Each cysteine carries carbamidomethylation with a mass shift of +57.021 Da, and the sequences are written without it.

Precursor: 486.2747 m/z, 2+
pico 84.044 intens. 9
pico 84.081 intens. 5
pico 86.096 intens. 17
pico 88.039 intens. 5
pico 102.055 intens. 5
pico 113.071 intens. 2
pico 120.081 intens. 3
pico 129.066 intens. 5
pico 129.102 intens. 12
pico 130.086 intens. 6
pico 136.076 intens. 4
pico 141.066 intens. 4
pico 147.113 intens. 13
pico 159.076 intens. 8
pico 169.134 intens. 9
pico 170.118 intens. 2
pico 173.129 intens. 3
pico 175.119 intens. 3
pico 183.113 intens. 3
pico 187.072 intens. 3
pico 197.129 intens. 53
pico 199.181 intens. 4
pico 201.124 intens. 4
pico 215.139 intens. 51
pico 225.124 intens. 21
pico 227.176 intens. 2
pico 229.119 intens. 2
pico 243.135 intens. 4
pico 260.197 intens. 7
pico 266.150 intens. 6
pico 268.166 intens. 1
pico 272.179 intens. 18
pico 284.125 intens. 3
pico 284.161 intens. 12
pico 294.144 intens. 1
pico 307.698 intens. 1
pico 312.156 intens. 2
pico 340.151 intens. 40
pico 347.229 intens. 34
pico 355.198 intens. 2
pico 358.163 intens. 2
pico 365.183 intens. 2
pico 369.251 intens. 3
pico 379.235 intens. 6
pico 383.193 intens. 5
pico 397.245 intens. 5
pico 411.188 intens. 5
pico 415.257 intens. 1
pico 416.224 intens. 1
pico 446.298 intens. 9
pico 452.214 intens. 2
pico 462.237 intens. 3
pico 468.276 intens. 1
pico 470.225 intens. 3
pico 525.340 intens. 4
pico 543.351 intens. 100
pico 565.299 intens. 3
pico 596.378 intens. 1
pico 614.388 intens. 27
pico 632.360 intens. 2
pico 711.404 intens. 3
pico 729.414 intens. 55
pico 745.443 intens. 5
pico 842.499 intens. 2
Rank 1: ELDAPVSLK, 0.99
Mods: none | Elemental formula: C43H74N10O15 | Precursor mass error: +1.4 ppm | Share of listed intensity explained: 90% | Bond coverage: 8 of 8 | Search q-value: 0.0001
Fragment annotation:
pico 84.044 intens. 9 imm. E-H2O
pico 84.081 intens. 5 imm. K-NH3
pico 86.096 intens. 17 imm. L/I
pico 88.039 intens. 5 imm. D
pico 102.055 intens. 5 a(1)
pico 113.071 intens. 2 unassigned
pico 120.081 intens. 3 unassigned
pico 129.066 intens. 5 unassigned
pico 129.102 intens. 12 y(1)-H2O
pico 130.086 intens. 6 y(1)-NH3
pico 136.076 intens. 4 unassigned
pico 141.066 intens. 4 unassigned
pico 147.113 intens. 13 y(1)
pico 159.076 intens. 8 int(DA-CO)
pico 169.134 intens. 9 int(PV-CO)
pico 170.118 intens. 2 unassigned
pico 173.129 intens. 3 int(SL-CO)
pico 175.119 intens. 3 unassigned
pico 183.113 intens. 3 int(SL-H2O)
pico 187.072 intens. 3 int(DA)
pico 197.129 intens. 53 int(PV)
pico 199.181 intens. 4 unassigned
pico 201.124 intens. 4 int(SL)
pico 215.139 intens. 51 a(2)
pico 225.124 intens. 21 b(2)-H2O
pico 227.176 intens. 2 unassigned
pico 229.119 intens. 2 int(LD)
pico 243.135 intens. 4 b(2)
pico 260.197 intens. 7 y(2)
pico 266.150 intens. 6 int(PVS-H2O)
pico 268.166 intens. 1 int(APV)
pico 272.179 intens. 18 y(5)^2+
pico 284.125 intens. 3 int(DAP)
pico 284.161 intens. 12 int(PVS)
pico 294.144 intens. 1 unassigned
pico 307.698 intens. 1 y(6)^2+
pico 312.156 intens. 2 unassigned
pico 340.151 intens. 40 b(3)-H2O
pico 347.229 intens. 34 y(3)
pico 355.198 intens. 2 int(APVS)
pico 358.163 intens. 2 b(3)
pico 365.183 intens. 2 unassigned
pico 369.251 intens. 3 unassigned
pico 379.235 intens. 6 unassigned
pico 383.193 intens. 5 int(DAPV)
pico 397.245 intens. 5 int(PVSL)
pico 411.188 intens. 5 b(4)-H2O
pico 415.257 intens. 1 unassigned
pico 416.224 intens. 1 unassigned
pico 446.298 intens. 9 y(4)
pico 452.214 intens. 2 unassigned
pico 462.237 intens. 3 unassigned
pico 468.276 intens. 1 unassigned
pico 470.225 intens. 3 unassigned
pico 525.340 intens. 4 y(5)-H2O
pico 543.351 intens. 100 y(5)
pico 565.299 intens. 3 unassigned
pico 596.378 intens. 1 y(6)-H2O
pico 614.388 intens. 27 y(6)
pico 632.360 intens. 2 unassigned
pico 711.404 intens. 3 y(7)-H2O
pico 729.414 intens. 55 y(7)
pico 745.443 intens. 5 unassigned
pico 842.499 intens. 2 y(8)

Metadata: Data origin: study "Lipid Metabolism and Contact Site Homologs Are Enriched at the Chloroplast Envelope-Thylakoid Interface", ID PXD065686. Biological source: Lathyrus oleraceus. The sample: material: chloroplast membrane fraction; extract: sucrose gradient membrane fraction, in-gel tryptic digest. Proteolysis: trypsin. MS used: Orbitrap Eclipse.